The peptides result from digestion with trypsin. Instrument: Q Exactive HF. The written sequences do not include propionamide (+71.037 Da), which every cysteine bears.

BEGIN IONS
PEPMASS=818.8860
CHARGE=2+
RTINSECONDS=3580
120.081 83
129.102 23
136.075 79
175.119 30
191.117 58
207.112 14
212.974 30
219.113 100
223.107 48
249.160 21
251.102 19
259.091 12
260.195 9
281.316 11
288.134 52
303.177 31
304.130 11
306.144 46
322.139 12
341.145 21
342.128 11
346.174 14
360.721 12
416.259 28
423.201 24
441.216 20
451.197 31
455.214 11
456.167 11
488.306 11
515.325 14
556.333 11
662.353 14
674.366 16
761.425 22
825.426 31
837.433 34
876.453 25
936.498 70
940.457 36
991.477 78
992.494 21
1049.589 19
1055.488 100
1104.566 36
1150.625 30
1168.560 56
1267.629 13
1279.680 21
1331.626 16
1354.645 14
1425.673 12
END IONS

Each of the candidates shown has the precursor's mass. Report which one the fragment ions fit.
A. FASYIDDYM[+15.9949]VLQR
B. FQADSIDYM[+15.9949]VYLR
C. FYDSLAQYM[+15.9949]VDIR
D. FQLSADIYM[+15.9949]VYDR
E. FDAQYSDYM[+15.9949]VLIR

Pick A, FASYIDDYM[+15.9949]VLQR. Totals of matched b and y ions: 11 for A, 1 for B, 2 for C, 1 for D and 1 for E.

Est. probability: 99%
Peak labels:
175.119  y1
303.177  y2
416.259  y3
515.325  y4
825.426  y6
940.457  y7
1055.488  y8
1168.560  y9
1331.626  y10
219.113  b2
306.144  b3
761.425  y6-CH4SO
876.453  y7-CH4SO
991.477  y8-CH4SO
1104.566  y9-CH4SO
1267.629  y10-CH4SO
288.134  b3-H2O
451.197  b4-H2O
191.117  a2
223.107  int(SY-CO)
251.102  int(SY)
304.130  int(ASY-H2O)
322.139  int(ASY)
120.081  immonium F
136.075  immonium Y
Another precursor seems to contribute: AGTEETIVYADIDLK, 2+, precursor 819.42. Ions: y2 260.195, y4 488.306, y6 674.366, y7 837.433, y8 936.498, y9 1049.589, y10 1150.625, y11 1279.680